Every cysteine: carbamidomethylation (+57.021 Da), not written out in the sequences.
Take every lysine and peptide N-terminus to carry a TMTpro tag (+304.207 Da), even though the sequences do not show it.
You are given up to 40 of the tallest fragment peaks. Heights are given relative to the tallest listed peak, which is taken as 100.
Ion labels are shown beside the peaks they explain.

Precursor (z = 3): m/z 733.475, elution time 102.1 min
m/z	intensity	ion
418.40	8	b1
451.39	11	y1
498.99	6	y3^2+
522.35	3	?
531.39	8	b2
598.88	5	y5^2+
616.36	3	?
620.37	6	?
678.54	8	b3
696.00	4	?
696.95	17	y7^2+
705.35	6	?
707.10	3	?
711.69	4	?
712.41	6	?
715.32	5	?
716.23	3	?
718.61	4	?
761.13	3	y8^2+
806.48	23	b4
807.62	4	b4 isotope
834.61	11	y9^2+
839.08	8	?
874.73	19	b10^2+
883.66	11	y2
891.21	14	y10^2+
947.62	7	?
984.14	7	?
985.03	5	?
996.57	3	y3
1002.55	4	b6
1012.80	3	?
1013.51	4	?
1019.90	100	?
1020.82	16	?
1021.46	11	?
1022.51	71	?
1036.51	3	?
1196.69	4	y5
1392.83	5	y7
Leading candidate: LLFQPVAELKK (0.99)
Modifications: only the fixed ones; Formula: C86[13C]21H179N17[15N]6O24; Monoisotopic mass: 2197.4020 Da; Explained intensity: 37%; Bonds covered: 8 of 10; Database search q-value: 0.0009; Taxon: Mus musculus; Neutral mass: 2197.403 Da; Peptide ends: one end was not made by the enzyme

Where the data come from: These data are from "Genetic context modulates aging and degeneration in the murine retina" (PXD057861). The biological material was derived from Mus musculus. Enzyme: trypsin. Instrument = Orbitrap Eclipse; fragmentation = CID. Fragment tolerance: 0.5 m/z.